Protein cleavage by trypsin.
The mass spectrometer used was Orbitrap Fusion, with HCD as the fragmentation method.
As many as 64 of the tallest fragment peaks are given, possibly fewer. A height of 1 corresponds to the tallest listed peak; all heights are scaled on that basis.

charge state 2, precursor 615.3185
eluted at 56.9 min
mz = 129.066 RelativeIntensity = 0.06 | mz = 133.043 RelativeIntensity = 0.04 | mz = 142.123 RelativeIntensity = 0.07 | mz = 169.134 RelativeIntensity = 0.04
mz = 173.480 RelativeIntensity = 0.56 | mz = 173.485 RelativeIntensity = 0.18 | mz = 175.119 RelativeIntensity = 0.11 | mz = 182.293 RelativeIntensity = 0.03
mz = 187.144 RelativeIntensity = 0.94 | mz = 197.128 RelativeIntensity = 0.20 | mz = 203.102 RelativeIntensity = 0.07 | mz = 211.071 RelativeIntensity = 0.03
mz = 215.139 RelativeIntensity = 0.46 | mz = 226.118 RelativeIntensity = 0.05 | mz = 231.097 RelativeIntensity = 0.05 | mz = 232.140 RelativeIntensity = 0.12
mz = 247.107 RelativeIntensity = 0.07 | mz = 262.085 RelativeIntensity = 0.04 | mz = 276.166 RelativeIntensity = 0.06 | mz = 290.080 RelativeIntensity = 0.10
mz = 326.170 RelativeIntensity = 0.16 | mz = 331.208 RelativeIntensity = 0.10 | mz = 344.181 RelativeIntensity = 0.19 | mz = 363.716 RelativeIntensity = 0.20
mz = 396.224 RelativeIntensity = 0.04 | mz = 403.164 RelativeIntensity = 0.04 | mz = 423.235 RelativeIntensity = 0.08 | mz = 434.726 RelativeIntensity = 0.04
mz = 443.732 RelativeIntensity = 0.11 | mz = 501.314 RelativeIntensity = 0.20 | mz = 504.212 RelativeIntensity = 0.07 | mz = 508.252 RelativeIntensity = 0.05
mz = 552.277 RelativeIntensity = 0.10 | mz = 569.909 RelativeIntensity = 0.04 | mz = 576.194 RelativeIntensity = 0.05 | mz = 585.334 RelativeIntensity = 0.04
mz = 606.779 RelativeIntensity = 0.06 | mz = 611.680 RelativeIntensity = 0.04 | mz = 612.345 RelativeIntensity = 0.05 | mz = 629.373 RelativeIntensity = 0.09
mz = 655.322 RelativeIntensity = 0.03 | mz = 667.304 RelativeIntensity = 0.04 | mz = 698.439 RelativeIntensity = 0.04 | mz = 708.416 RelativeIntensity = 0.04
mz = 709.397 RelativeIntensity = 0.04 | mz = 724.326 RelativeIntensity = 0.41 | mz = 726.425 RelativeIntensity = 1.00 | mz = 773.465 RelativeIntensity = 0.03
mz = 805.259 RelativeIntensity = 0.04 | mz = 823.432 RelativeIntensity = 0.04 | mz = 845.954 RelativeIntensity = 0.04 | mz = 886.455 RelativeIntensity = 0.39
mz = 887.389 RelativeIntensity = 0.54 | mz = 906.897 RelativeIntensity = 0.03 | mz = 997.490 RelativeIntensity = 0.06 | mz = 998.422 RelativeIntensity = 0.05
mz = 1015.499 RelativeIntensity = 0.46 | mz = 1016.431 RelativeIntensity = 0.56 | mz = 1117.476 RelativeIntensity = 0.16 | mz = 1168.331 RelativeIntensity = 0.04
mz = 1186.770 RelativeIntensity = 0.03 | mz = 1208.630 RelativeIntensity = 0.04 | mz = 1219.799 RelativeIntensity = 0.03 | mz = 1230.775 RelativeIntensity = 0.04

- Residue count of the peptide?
  11 amino acid residues.

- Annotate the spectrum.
  y1+ at 175.119, y2+ at 232.140, y3+ at 331.208, y5+ at 501.314, y6+ at 629.373, y7+ at 726.425, y7++ at 363.716, y8+ at 886.455, y8++ at 443.732, y9+ at 1015.499, y9++ at 508.252, b2+ at 215.139, b3+ at 344.181, b4+ at 504.212, y6-NH3+ at 612.345, y7-NH3+ at 709.397, y9-H2O+ at 997.490, b2-H2O+ at 197.128, b3-H2O+ at 326.170, a2+ at 187.144, PQ internal at 226.118, EC[+57.0215]-CO internal at 262.085, EC[+57.0215] internal at 290.080, PQGI internal at 396.224, LEC[+57.0215] internal at 403.164, immonium C(cam) at 133.043

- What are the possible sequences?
  TLEC[+57.0215]PQGIVGR
Chance of being right: 99%
Probably co-isolated: LTEYGDEFTR/2 at m/z 615.79, with y2+ at 276.166, y3+ at 423.235, y4+ at 552.277, y5+ at 667.304, y6+ at 724.326, y7+ at 887.389, y8+ at 1016.431, y9+ at 1117.476